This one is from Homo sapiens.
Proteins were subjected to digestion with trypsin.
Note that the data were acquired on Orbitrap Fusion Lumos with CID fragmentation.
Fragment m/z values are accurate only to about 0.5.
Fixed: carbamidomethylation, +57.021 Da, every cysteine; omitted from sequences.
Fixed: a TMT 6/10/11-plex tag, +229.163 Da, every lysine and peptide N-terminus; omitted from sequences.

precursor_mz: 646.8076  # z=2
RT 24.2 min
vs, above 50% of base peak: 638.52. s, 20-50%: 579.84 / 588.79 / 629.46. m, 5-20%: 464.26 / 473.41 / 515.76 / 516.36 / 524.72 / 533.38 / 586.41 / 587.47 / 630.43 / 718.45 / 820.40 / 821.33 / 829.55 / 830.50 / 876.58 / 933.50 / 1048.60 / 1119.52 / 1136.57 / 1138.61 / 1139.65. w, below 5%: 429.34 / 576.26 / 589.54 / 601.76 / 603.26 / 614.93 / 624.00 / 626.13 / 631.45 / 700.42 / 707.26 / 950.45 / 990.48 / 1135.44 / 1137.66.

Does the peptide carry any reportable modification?
No, none to report.

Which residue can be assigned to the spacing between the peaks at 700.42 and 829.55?
It works out to 129.13, which fits glutamate (E) (residue mass 129.04).

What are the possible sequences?
NEIGGECER
Posterior probability: 95%
Competing matches: none

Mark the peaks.
464.26 -> y3, 707.26 -> y6, 820.40 -> y7, 473.41 -> b2, 586.41 -> b3, 700.42 -> b5, 829.55 -> b6, 576.26 -> y4-17

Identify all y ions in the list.
y3, y6 and y7.